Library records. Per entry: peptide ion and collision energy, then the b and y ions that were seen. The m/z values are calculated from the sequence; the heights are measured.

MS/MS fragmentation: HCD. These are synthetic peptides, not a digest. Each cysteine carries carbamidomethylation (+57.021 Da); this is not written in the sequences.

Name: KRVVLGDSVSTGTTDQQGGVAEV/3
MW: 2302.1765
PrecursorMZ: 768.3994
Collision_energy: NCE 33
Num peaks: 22
118.086 92 y1
247.129 29 y2
318.166 29 y3
428.256 21 b8^2+
477.790 29 b9^2+
483.340 21 b4
521.306 12 b10^2+
596.424 21 b5
650.865 21 b13^2+
659.336 8 y7
701.388 17 b14^2+
758.902 38 b15^2+
822.931 46 b16^2+
855.505 17 b8
886.961 29 b17^2+
915.471 12 b18^2+
943.982 100 b19^2+
954.573 29 b9
993.516 42 b20^2+
1029.035 21 b21^2+
1041.605 8 b10
1093.556 8 b22^2+

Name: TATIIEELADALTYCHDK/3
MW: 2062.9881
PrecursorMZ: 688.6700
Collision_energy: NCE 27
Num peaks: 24
147.113 7 y1
173.092 30 b2
274.140 16 b3
387.224 4 b4
399.199 2 y3
504.234 2 y8^2+
559.229 10 y4
561.748 6 y9^2+
597.266 3 y10^2+
653.808 11 y11^2+
718.330 16 y12^2+
722.293 9 y5
782.851 47 y13^2+
823.340 20 y6
839.393 100 y14^2+
895.935 30 y15^2+
936.424 13 y7
946.459 60 y16^2+
1007.461 13 y8
1122.488 19 y9
1193.526 13 y10
1306.610 4 y11
1435.652 3 y12
1564.695 3 y13

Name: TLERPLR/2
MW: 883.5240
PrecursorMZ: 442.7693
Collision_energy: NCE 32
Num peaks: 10
175.119 100 y1
215.139 36 b2
271.182 43 y4^2+
288.203 4 y2
335.703 7 y5^2+
385.256 50 y3
392.245 7 y6^2+
500.283 14 b4
670.399 4 y5
710.420 21 b6

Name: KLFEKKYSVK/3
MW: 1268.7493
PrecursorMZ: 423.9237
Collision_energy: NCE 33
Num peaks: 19
147.113 97 y1
242.186 7 b2
246.181 30 y2
312.689 7 y5^2+
333.213 47 y3
376.737 20 y6^2+
389.255 3 b3
441.258 10 y7^2+
496.277 100 y4
512.795 3 b8^2+
514.792 80 y8^2+
518.297 10 b4
562.329 13 b9^2+
571.334 60 y9^2+
624.372 60 y5
646.392 10 b5
752.466 37 y6
881.509 30 y7
1028.578 10 y8

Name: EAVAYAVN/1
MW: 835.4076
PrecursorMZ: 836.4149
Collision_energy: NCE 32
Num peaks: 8
133.061 19 y1
201.087 61 b2
232.129 50 y2
300.155 93 b3
303.166 13 y3
371.193 100 b4
534.256 50 b5
605.293 65 b6

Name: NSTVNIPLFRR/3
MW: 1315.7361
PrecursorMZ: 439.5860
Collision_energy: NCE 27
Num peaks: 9
175.119 7 y1
202.082 13 b2
344.716 30 y5^2+
401.258 12 y6^2+
458.280 75 y7^2+
507.814 88 y8^2+
558.338 100 y9^2+
601.854 46 y10^2+
688.425 12 y5

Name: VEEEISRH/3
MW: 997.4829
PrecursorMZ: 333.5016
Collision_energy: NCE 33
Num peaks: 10
156.077 55 y1
229.118 8 b2
256.651 6 y4^2+
312.178 21 y2
321.172 4 y5^2+
358.161 4 b3
399.210 100 y3
512.294 52 y4
641.337 43 y5
770.379 7 y6

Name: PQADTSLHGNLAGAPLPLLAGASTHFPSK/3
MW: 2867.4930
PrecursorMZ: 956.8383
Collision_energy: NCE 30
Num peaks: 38
147.113 3 y1
226.119 37 b2
234.145 4 y2
297.156 13 b3
331.198 50 y3
412.183 14 b4
425.706 4 b8^2+
466.235 6 y9^2+
478.266 21 y4
511.239 27 b10^2+
558.296 6 y11^2+
567.781 35 b11^2+
603.299 19 b12^2+
615.325 13 y5
631.810 45 b13^2+
663.364 75 y13^2+
667.328 82 b14^2+
715.855 32 b15^2+
716.373 24 y6
768.433 15 y15^2+
772.397 30 b16^2+
803.405 18 y7
820.923 12 b17^2+
850.405 16 b8
874.442 17 y8
877.465 13 b18^2+
931.463 80 y9
1002.500 72 y10
1021.470 13 b10
1115.584 40 y11
1134.554 13 b11
1205.591 24 b12
1228.668 15 y12
1262.612 18 b13
1325.721 100 y13
1333.650 84 b14
1535.858 25 y15
1543.786 30 b16

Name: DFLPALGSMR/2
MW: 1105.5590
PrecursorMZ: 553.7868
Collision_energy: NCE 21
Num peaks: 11
263.103 45 b2
366.197 52 y7^2+
376.187 24 b3
422.739 17 y8^2+
450.213 7 y4
544.277 1 b5
563.297 3 y5
634.334 3 y6
657.361 3 b6
731.387 100 y7
844.471 6 y8

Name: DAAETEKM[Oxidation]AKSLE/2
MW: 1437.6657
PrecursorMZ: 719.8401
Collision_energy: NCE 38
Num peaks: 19
148.060 20 y1
187.071 100 b2
258.108 49 b3
261.145 13 y2
348.177 3 y3
373.172 2 b7^2+
387.151 10 b4
411.723 2 y7^2+
476.271 13 y4
488.199 4 b5
547.309 9 y5
589.772 3 b11^2+
617.241 6 b6
694.344 4 y6
822.439 4 y7
892.372 2 b8
951.482 2 y8
963.409 3 b9
1052.529 3 y9

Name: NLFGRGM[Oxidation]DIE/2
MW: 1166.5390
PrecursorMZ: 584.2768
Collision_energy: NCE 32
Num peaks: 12
148.060 27 y1
228.134 43 b2
261.145 8 y2
375.203 17 b3
397.179 4 y7^2+
454.208 5 b8^2+
588.325 3 b5
792.382 5 b7
793.351 53 y7
907.409 46 b8
940.419 100 y8
1020.493 5 b9

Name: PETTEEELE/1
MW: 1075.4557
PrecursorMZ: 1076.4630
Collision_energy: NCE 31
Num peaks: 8
148.060 12 y1
227.103 89 b2
261.145 10 y2
328.150 94 b3
429.198 46 b4
558.241 71 b5
687.283 80 b6
816.326 100 b7